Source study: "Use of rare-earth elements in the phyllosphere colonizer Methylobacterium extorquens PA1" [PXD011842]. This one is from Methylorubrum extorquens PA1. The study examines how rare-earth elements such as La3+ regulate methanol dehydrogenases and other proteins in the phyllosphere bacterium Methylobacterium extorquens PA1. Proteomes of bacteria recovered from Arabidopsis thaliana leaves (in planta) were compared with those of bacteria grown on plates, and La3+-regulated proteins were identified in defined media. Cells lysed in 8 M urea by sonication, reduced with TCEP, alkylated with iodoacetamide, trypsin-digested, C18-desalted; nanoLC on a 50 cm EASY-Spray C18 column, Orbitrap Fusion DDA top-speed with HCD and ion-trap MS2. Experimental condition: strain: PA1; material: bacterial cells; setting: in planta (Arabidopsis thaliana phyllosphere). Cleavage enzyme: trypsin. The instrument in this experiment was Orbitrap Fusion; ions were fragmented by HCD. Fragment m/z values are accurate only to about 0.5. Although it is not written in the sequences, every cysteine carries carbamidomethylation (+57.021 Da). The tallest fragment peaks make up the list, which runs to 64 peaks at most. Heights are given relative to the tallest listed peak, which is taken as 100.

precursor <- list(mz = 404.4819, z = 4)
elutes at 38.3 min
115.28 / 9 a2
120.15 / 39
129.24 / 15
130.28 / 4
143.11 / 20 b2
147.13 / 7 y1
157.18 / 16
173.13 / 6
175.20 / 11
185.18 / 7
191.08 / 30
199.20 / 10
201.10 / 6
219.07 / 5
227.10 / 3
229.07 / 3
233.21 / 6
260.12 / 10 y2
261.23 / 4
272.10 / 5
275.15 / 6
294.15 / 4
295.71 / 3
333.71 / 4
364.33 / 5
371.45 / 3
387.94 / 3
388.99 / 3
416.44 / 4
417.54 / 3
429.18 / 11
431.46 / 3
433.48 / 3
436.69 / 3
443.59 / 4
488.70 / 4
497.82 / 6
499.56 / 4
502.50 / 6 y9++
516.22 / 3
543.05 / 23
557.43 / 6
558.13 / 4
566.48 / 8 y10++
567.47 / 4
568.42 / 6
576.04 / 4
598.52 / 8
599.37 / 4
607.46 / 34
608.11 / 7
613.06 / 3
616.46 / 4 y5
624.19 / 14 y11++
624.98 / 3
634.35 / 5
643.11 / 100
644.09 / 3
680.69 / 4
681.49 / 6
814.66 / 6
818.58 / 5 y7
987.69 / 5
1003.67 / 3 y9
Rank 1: AAIIDQGKSDLKDLK
Probability correct: 0.99
Other candidates: none
Modified residues: none; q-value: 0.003; Observed mass: 1613.898 Da; Residues whose order the peaks leave open: G7-K8, S9-D10, L11-D13